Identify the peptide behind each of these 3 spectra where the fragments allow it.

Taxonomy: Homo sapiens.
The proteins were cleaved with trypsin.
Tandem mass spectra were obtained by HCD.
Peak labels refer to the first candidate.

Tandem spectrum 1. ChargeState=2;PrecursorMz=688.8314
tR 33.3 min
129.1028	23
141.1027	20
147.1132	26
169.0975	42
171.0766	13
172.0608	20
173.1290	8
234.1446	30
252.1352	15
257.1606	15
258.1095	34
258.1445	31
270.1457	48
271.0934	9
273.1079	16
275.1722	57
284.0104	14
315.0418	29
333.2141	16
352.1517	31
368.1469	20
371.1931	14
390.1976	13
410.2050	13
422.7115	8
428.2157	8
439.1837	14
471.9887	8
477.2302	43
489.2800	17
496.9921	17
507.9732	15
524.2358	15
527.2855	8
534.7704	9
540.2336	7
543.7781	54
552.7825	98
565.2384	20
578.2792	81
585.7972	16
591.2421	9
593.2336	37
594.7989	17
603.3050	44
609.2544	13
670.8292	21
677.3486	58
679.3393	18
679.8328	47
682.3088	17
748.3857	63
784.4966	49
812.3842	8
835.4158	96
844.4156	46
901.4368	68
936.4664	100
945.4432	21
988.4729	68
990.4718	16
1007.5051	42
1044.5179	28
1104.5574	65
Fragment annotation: 147.1132 -> y1 | 275.1722 -> y2 | 390.1976 -> y3 | 477.2302 -> y4 | 578.2792 -> y5 | 677.3486 -> y6 | 748.3857 -> y7 | 835.4158 -> y8 | 936.4664 -> y9 | 1007.5051 -> y10 | 1104.5574 -> y11 | 552.7825 -> y11^2 | 603.3050 -> y12^2 | 172.0608 -> b1 | 273.1079 -> b2 | 129.1028 -> y1-H2O | 257.1606 -> y2-H2O | 258.1445 -> y2-NH3 | 990.4718 -> y10-NH3 | 543.7781 -> y11-H2O^2 | 352.1517 -> b3-H2O | 524.2358 -> b5-H2O | 682.3088 -> b7-H2O | 679.8328 -> precursor-H2O^2 | 141.1027 -> internal PA-CO | 169.0975 -> internal PA | 252.1352 -> internal TPA-H2O | 270.1457 -> internal TPA | 371.1931 -> internal TPAT | 428.2157 -> internal PATSA | 527.2855 -> internal PATSAV
Call: [+42.0106]-ETPATSAVTSDQK
Certainty: 99%
PTMs: acetylation on the N-terminus; Precursor error: +1.1 ppm; Cleavages seen: 12 of 12; Species: Homo sapiens; Residues whose order the peaks leave open: none

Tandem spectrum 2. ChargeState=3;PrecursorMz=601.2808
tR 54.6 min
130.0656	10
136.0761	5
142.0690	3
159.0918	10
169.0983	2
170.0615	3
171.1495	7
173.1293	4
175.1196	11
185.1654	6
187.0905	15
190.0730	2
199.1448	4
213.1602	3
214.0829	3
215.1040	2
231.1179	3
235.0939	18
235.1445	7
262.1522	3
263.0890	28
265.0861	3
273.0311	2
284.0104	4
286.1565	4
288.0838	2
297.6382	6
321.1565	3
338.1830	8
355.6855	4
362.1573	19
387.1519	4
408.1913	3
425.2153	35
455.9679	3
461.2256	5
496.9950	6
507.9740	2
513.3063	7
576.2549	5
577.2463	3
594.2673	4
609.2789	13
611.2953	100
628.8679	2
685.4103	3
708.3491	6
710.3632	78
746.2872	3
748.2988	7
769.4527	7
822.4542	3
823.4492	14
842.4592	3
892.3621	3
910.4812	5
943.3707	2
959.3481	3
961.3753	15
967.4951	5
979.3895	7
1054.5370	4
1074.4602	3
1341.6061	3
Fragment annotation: 175.1196 -> y1 | 338.1830 -> y2 | 425.2153 -> y3 | 611.2953 -> y4 | 710.3632 -> y5 | 355.6855 -> y5^2 | 823.4492 -> y6 | 910.4812 -> y7 | 967.4951 -> y8 | 1054.5370 -> y9 | 1341.6061 -> y12 | 263.0890 -> b2 | 362.1573 -> b3 | 461.2256 -> b4 | 576.2549 -> b5 | 748.2988 -> b7 | 892.3621 -> b9 | 979.3895 -> b10 | 321.1565 -> y2-NH3 | 408.1913 -> y3-NH3 | 594.2673 -> y4-NH3 | 297.6382 -> y4-NH3^2 | 961.3753 -> b10-H2O | 1074.4602 -> b11-H2O | 235.0939 -> a2 | 171.1495 -> internal VV-CO | 185.1654 -> internal IV-CO | 199.1448 -> internal VV | 213.1602 -> internal IV | 215.1040 -> internal VD | 231.1179 -> internal MV | 286.1565 -> internal VW | 288.0838 -> internal DGD | 387.1519 -> internal VDGD | 136.0761 -> immonium Y | 159.0918 -> immonium W
Call: MMVVDGDSGSIVWSYR
Certainty: 99%
PTMs: none; Precursor error: +1.7 ppm; Cleavages seen: 13 of 15; Species: Homo sapiens; Residues whose order the peaks leave open: G6-D7

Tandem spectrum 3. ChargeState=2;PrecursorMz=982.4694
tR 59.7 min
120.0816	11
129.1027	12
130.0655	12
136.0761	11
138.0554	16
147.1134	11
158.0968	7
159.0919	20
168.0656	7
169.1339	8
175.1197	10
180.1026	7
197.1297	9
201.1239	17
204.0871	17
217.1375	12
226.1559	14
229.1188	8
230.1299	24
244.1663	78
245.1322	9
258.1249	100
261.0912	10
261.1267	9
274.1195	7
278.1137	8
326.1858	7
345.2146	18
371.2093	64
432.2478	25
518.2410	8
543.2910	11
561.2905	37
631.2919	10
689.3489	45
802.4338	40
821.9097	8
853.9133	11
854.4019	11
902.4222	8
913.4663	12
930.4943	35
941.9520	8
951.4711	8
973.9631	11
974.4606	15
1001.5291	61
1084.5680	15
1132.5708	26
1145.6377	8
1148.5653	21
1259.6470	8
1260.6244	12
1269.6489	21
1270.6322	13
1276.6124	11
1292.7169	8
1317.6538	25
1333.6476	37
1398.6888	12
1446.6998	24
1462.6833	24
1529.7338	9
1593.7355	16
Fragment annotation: 147.1134 -> y1 | 244.1663 -> y2 | 345.2146 -> y3 | 432.2478 -> y4 | 561.2905 -> y5 | 689.3489 -> y6 | 802.4338 -> y7 | 930.4943 -> y8 | 1001.5291 -> y9 | 1132.5708 -> y10 | 1260.6244 -> y11 | 1317.6538 -> y12 | 1446.6998 -> y13 | 1593.7355 -> y14 | 853.9133 -> y15^2 | 258.1249 -> b2 | 371.2093 -> b3 | 518.2410 -> b4 | 129.1027 -> y1-H2O | 226.1559 -> y2-H2O | 913.4663 -> y8-NH3 | 1529.7338 -> y14-CH4SO | 821.9097 -> y15-CH4SO^2 | 230.1299 -> a2 | 973.9631 -> precursor-NH3^2 | 261.1267 -> internal LM[+15.9949] | 159.0919 -> immonium W | 974.4606 -> precursor-NH3^2 13C
Call: WALM[+15.9949]EGQMAQLQESTPK
Certainty: 50%
Could also be: WALMEGQM[+15.9949]AQLQESTPK [45%]
The peaks do not settle the modification site.
Species: Homo sapiens